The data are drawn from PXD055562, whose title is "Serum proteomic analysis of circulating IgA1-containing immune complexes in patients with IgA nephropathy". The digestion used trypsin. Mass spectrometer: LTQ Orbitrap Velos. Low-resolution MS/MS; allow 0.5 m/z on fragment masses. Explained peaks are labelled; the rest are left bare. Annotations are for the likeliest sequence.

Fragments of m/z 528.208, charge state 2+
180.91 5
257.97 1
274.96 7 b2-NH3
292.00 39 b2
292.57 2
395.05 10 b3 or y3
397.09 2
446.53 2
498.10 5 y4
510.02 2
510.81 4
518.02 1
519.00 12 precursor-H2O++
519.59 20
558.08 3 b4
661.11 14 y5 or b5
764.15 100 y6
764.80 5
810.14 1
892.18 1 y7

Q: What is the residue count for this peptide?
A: Length: 8 residues.

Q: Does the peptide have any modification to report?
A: The answer is no.

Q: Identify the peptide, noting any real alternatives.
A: YQCYCYGR, very high

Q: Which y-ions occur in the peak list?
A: y4, y6 and y7.